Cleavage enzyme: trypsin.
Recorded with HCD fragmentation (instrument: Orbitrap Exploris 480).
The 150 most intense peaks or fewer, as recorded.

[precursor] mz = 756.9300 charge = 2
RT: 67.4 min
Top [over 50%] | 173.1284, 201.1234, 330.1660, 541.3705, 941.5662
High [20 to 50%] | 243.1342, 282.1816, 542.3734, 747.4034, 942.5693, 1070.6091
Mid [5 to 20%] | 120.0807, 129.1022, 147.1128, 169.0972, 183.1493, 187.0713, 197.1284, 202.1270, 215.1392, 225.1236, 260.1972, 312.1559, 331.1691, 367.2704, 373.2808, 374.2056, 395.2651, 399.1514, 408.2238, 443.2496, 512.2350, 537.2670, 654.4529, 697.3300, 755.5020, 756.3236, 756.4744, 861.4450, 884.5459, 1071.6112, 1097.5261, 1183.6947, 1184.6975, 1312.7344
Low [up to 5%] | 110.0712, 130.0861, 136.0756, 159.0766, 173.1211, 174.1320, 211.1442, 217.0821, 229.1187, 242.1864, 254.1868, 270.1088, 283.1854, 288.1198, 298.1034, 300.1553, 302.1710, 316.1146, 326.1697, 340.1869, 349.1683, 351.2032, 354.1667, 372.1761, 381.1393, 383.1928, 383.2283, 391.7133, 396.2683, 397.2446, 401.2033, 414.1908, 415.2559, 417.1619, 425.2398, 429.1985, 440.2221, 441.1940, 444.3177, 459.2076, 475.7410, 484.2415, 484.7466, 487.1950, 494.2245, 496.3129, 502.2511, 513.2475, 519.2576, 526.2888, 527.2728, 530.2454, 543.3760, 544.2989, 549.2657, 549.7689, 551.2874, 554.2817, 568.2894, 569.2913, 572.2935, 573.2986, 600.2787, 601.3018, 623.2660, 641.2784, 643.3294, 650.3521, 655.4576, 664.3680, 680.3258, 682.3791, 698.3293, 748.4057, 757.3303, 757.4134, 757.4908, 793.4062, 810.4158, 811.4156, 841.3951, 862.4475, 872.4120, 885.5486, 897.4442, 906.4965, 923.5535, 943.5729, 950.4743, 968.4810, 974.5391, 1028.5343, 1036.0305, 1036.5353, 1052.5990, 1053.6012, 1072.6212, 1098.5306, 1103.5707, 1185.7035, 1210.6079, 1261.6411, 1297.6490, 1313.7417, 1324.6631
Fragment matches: 541.3705: y_5, 173.1284: a_2, 201.1234: b_2, 330.1660: b_3, 941.5662: y_9, 1070.6091: y_10, 282.1816: IPA internal, 542.3734: y_5 M+1, 942.5693: y_9 M+1, 243.1342: LE internal, 215.1392: TI internal, 1071.6112: y_10 M+1, 260.1972: y_2, 1183.6947: y_11, 147.1128: y_1, 395.2651: IPAI internal, 443.2496: b_4, 129.1022: y_1-H2O, 169.0972: PA internal, 654.4529: y_6, 197.1284: TI-H2O internal, 225.1236: LE-H2O internal, 331.1691: b_3 M+1, 884.5459: y_8, 312.1559: b_3-H2O, 373.2808: y_3, 1184.6975: y_11 M+1, 187.0713: EG internal, 183.1493: IP-CO internal, 202.1270: b_2 M+1, 1312.7344: y_12, 1052.5990: y_10-H2O, 130.0861: y_1-NH3, 174.1320: a_2 M+1, 943.5729: y_9 M+2, 288.1198: GET internal, 572.2935: b_5, 270.1088: GET-H2O internal, 655.4576: y_6 M+1, 211.1442: IP internal, 354.1667: ELE-H2O internal, 1072.6212: y_10 M+2, 1313.7417: y_12 M+1, 425.2398: b_4-H2O, 372.1761: ELE internal, 316.1146: EGE internal, 1053.6012: y_10-H2O M+1, 302.1710: a_3, 543.3760: y_5 M+2, 885.5486: y_8 M+1, 923.5535: y_9-H2O, 841.3951: b_8-H2O, 401.2033: GETI internal, 300.1553: LEG internal, 444.3177: y_4, 298.1034: EGE-H2O internal, 415.2559: a_4, 429.1985: ELEG internal, 283.1854: IPA internal M+1, 396.2683: IPAI internal M+1, 544.2989: a_5, 554.2817: b_5-H2O, 159.0766: EG-CO internal, 383.2283: TIPA internal, 1185.7035: y_11 M+2, 242.1864: y_2-H2O, 573.2986: b_5 M+1, 417.1619: EGET internal
ID: SLELEGETIPAIIK, probability 0.99
Chemical formula: C68H117N15O23
Theoretical neutral mass: 1511.8447 Da
Precursor error: +0.5 ppm
Intensity explained: 72%
Backbone bonds with an ion: 11 of 13
Measured neutral mass: 1511.845 Da
Specificity: one end was not made by the enzyme